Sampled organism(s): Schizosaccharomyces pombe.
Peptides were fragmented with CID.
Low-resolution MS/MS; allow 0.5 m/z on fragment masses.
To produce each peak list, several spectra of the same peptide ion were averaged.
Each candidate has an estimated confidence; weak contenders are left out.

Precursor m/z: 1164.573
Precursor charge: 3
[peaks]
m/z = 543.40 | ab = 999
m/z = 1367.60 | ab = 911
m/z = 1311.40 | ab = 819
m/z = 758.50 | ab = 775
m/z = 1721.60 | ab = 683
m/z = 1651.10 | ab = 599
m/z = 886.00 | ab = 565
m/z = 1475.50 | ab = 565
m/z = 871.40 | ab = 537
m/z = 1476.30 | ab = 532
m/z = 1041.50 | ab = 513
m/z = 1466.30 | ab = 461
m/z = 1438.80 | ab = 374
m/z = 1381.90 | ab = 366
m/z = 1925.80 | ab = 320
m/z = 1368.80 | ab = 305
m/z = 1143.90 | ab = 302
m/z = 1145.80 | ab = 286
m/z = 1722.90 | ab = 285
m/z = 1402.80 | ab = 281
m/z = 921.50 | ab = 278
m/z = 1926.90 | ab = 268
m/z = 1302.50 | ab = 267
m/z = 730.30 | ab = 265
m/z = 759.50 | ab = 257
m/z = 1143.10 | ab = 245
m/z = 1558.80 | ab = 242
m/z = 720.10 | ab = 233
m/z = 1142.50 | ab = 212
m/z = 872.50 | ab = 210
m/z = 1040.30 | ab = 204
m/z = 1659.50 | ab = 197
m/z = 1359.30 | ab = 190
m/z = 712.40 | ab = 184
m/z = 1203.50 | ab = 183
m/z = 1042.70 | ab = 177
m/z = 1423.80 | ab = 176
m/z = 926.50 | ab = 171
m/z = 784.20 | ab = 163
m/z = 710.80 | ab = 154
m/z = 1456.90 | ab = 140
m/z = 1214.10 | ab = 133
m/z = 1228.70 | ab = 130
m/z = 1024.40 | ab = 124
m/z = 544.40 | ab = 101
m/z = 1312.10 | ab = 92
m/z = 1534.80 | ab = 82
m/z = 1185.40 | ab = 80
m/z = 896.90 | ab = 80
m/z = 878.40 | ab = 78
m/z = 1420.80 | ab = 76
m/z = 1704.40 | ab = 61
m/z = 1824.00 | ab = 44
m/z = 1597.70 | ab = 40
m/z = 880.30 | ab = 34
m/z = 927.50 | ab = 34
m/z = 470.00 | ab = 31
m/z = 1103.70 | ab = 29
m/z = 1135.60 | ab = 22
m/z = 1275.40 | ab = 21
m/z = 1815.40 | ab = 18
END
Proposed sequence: TGAM[Oxidation]PQQPVNYGYQVAGM[Oxidation]QPQATGIISQPTGIR 0.90
Calculated mass: 3490.6973 Da; Cleavages seen: 15 of 32; Residues whose order the peaks leave open: T1-Q7, P8-V9, G12-Y13, Q14-V15, G17-M18, P20-A22, G24-I25, S27-Q28, P29-I32
Matched peaks: 543.40: y5; 544.40: y5 iso1; 712.40: b7-H2O or b13²⁺; 720.10: y14²⁺; 730.30: b7; 758.50: y7; 759.50: y7 iso1; 784.20: y15²⁺; 871.40: y8; 872.50: y8 iso1; 886.00: y17²⁺; 921.50: y18²⁺; 926.50: b9; 927.50: b9 iso1; 1040.30: b10; 1041.50: y10; 1042.70: y10 iso1; 1142.50: y11; 1185.40: b11-H2O; 1203.50: b11; 1311.40: b25²⁺; 1367.60: b26²⁺; 1381.90: y26²⁺; 1420.80: y14-H2O; 1423.80: b13; 1438.80: y14; 1466.30: b28-H2O²⁺; 1475.50: b28²⁺; 1659.50: b32²⁺; 1721.60: b16; 1824.00: y18-H2O; 1925.80: b18; 1926.90: b18 iso1